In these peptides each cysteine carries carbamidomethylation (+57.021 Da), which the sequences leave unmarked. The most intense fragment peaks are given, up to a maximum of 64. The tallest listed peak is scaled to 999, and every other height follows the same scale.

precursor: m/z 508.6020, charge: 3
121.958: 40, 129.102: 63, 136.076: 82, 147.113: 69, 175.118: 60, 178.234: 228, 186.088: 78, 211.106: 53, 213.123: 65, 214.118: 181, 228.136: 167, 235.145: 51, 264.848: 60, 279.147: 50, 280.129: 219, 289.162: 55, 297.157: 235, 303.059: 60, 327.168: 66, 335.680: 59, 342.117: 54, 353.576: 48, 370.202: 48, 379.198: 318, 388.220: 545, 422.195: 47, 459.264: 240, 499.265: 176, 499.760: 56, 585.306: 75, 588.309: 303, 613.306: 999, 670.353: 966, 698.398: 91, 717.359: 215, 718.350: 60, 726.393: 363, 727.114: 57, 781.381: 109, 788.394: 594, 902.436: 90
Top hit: RLDNNIQPNAPSGK [almost certain]
Modifications: none
Elemental formula: C63H106N22O22
Calculated mass: 1522.7852 Da
Share of listed intensity explained: 51%
Bond coverage: 6 of 13
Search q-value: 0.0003
Protein: Neural/ectodermal development factor IMP-L2-like (LOC113505608, A0A7E5WV81)
Organism: Trichoplusia ni
Precursor neutral mass: 1522.784 Da
Explained peaks: 147.113 y1 +K, 388.220 y4 +PSG, 670.353 y7 +PNA, 335.680 y7²⁺, 499.265 b4, 613.306 b5 +N, 726.393 b6 +I, 129.102 y1-H2O, 327.168 y7-NH3²⁺, 781.381 y8-NH3, 698.398 a6, 186.088 internal-NA, 228.136 internal-NI

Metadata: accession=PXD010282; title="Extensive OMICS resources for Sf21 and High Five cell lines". Species in the dataset: Spodoptera frugiperda and Trichoplusia ni. Conditions of this sample: strain: High Five; material: cells; extract: tryptic peptides, high pH reversed-phase prefractionated; method: MaxQuant Andromeda peak list, HCD FTMS. The protein sample was treated with trypsin for digestion. Note that fragments of known charge are reported as if singly charged.